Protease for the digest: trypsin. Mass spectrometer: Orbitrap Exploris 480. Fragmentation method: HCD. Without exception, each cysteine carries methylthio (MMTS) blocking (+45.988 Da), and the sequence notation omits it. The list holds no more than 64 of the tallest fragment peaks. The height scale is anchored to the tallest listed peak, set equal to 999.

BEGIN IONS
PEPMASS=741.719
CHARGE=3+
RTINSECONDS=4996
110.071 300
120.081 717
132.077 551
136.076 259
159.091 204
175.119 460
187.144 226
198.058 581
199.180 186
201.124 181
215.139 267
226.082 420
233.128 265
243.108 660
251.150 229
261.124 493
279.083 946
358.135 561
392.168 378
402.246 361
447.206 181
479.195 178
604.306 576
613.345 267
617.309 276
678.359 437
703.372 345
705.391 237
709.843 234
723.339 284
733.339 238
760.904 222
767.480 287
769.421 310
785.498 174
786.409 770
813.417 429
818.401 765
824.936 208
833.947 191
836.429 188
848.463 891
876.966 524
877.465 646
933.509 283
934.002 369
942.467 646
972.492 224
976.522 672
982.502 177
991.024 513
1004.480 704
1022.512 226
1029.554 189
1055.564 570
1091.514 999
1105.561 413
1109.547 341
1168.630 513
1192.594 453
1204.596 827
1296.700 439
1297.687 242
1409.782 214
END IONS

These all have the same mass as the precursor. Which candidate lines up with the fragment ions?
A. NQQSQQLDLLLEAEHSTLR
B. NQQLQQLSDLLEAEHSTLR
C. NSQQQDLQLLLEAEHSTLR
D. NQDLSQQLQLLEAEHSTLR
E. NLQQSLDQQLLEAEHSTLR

NQDLSQQLQLLEAEHSTLR, candidate D.

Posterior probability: 99%
Peaks accounted for: 175.12 is y1 | 613.35 is y5 | 813.42 is y7 | 942.47 is y8 | 1055.56 is y9 | 1168.63 is y10 | 1296.70 is y11 | 1409.78 is y12 | 705.39 is y12++ | 769.42 is y13++ | 876.97 is y15++ | 933.51 is y16++ | 991.02 is y17++ | 243.11 is b2 | 358.14 is b3 | 760.90 is y13-NH3++ | 824.94 is y14-NH3++ | 982.50 is y17-NH3++ | 226.08 is b2-NH3 | 110.07 is H immonium | 877.47 is y15++ isotope
Likely interfering peptide: GSFSEQGINEFLR, charge 2, m/z 742.37; its peaks: 678.36 is y5 | 848.46 is y7 | 976.52 is y8 | 1105.56 is y9 | 1192.59 is y10